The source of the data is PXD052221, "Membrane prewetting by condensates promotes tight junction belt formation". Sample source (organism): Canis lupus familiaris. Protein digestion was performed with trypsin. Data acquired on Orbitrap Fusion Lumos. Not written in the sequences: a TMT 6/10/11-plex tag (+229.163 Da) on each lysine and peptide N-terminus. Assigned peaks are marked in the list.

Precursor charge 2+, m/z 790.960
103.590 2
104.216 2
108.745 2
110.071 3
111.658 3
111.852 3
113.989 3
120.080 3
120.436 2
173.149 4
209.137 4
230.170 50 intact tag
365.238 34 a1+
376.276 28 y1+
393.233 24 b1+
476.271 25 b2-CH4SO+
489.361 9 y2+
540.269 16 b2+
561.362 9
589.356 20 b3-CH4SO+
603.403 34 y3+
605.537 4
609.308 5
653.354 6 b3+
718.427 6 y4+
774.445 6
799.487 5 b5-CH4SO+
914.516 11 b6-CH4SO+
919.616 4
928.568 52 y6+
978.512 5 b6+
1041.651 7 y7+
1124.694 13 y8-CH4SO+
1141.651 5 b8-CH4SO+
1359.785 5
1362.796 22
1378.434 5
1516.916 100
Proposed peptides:
#1 YM(ox)LPLDNLK (confidence 99%)
Molecular formula: C67[13C]8H123N13[15N]2O19S; Calculated mass: 1579.9049 Da; Intensity explained: 65%; Backbone bonds with an ion: 7 of 8; Neutral mass: 1579.905 Da